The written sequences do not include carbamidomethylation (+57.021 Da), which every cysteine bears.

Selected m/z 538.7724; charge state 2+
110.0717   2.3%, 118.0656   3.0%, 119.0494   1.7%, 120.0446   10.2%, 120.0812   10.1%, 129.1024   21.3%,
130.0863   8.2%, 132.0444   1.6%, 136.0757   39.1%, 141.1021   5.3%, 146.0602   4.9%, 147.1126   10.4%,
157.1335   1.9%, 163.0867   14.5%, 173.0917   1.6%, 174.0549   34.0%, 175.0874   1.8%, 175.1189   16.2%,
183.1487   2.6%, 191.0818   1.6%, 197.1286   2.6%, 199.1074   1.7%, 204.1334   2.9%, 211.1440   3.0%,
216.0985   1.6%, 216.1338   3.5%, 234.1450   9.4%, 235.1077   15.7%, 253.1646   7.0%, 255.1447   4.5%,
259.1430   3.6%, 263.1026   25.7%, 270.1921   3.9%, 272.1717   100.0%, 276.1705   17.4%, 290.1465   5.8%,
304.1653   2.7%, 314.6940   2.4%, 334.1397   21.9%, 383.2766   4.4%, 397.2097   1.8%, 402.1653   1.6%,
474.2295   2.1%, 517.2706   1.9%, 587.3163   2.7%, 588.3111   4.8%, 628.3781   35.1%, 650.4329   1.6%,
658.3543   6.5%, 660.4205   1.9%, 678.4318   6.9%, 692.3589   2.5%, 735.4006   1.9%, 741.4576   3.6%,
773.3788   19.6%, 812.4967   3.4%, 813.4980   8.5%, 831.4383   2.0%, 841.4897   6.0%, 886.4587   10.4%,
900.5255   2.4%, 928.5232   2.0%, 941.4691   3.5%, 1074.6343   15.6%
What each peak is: y1 +R = 175.1189, y2 +P = 272.1717, y4 +SD = 474.2295, y5 +L = 587.3163, y6 +A = 658.3543, y7 +D = 773.3788, y8 +I = 886.4587, b2 +W(+3.99)I = 304.1653, y2-NH3 = 255.1447, a1 = 163.0867, a2 = 276.1705
Top candidate: W(+3.99)IDALSDPR 0.90
Chemical formula: C47H73N13O16 | Intensity explained: 34% | Source protein: Catalase (LOC100826491, I1HA44) | Location: 450-458 | Species: Brachypodium distachyon | Measured neutral mass: 1075.530 Da

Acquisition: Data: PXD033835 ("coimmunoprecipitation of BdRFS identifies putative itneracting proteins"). The analysed material came from Brachypodium distachyon. The sample: material: leaf; health: healthy; extract: co-immunoprecipitation eluate, in-gel trypsin digest. Digest: trypsin. Run on Q Exactive HF. Peaks come from MaxQuant's processed lists, in which most multiply charged fragments are given as 1+.